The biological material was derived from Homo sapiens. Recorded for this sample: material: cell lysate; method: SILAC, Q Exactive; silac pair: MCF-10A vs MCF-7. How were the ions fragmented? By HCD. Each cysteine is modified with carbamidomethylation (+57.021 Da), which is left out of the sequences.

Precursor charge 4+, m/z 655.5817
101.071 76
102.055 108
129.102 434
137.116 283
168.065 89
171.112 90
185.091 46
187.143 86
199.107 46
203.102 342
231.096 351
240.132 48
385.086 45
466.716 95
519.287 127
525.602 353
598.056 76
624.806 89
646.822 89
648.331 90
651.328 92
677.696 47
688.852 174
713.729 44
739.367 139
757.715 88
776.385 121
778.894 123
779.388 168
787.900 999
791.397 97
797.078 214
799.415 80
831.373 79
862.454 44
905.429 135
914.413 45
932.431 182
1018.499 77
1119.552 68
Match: TETQEKNTLPTKETIEQEKRSE
Est. probability: 99%
PTMs: none
Elemental formula: C108H183N31O44
Calculated monoisotopic mass: 2618.3035 Da
Precursor error: -2.2 ppm
Share of listed intensity explained: 75%
Source protein: Thymosin beta-10 (TMSB10, P63313)
Location: 21-42
Protein's organism: Homo sapiens
Order taken from the database: T1-E2, T3-E5, K6-N7, K19-E22
Assigned peaks: y4 (519.287), y5 +E (648.331), y6 +Q (776.385), y7 +E (905.429), y8 +I (1018.499), y9 +T (1119.552), y10 2+ +E (624.806), y11 2+ +K (688.852), y12 2+ +T (739.367), y13 2+ +P (787.900), y13 3+ (525.602), y17 3+ (677.696), y20 3+ +TQE (797.078), y20 4+ (598.056), b2 +TE (231.096), b7 (831.373), b8 +T (932.431), b8 2+ (466.716), y13-H2O 2+ (778.894), y13-NH3 2+ (779.388), b8-H2O (914.413), a2 (203.102), parent-NH3 4+ (651.328), int(PT-CO) (171.112), int(PT) (199.107), imm Q (101.071), imm E (102.055)